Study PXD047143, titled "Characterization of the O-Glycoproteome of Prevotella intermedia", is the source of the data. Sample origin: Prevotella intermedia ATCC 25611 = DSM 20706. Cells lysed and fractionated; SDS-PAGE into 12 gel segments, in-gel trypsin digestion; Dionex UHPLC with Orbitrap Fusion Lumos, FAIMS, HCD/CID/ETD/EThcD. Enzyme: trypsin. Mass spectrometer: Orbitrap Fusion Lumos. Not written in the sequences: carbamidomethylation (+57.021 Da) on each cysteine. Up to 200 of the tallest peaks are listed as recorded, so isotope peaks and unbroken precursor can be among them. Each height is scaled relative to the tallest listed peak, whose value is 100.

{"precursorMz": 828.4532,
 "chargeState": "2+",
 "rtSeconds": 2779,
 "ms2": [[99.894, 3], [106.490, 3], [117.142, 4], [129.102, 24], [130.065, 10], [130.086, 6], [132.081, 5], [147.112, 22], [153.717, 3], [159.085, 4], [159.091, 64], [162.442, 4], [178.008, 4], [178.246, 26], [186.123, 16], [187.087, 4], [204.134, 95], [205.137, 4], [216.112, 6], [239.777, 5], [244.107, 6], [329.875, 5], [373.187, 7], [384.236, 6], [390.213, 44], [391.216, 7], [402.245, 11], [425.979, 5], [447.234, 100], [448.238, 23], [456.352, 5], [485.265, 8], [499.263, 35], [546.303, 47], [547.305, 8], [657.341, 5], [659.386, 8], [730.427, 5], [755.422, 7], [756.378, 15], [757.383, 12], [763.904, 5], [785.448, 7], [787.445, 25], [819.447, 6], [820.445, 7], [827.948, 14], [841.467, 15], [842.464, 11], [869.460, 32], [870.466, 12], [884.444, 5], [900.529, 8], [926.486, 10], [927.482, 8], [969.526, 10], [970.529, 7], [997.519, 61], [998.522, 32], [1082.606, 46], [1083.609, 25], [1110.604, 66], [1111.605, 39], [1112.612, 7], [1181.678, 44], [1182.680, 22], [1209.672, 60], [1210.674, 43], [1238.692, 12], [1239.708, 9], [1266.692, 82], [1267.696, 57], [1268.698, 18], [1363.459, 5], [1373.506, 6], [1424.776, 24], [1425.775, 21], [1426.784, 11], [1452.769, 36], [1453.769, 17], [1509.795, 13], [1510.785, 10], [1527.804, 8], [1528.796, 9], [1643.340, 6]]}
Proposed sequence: INRDWAIGAIVGWGK, high, 99%
Modifications: none
Molecular formula: C77H118N22O19
Calculated monoisotopic mass: 1654.8944 Da
Matched intensity: 87%
Bond coverage: 11 of 14
Observed mass: 1654.892 Da
Order not shown by the fragments: I1-R3, W5-A6
Identified fragments:
147.112: y1
204.134: y2
390.213: y3
447.234: y4
546.303: y5
659.386: y6
730.427: y7
787.445: y8
900.529: y9
384.236: b3
499.263: b4
756.378: b6
869.460: b7
926.486: b8
997.519: b9
1110.604: b10
1209.672: b11
1266.692: b12
1452.769: b13
1509.795: b14
129.102: y1-H2O
130.086: y1-NH3
186.123: y2-H2O
373.187: y3-NH3
841.467: a7
969.526: a9
1082.606: a10
1181.678: a11
1238.692: a12
1424.776: a13
819.447: precursor-H2O++
216.112: int. GW-CO
244.107: int. GW
159.091: Imm-W
205.137: y2 13C
391.216: y3 13C
448.238: y4 13C
547.305: y5 13C
757.383: b6 13C
842.464: a7 13C
870.466: b7 13C
927.482: b8 13C
970.529: a9 13C
998.522: b9 13C
1083.609: a10 13C
1111.605: b10 13C
1112.612: b10 13C2
1182.680: a11 13C
1210.674: b11 13C
1267.696: b12 13C
1268.698: b12 13C2
1425.775: a13 13C
1426.784: a13 13C2
1453.769: b13 13C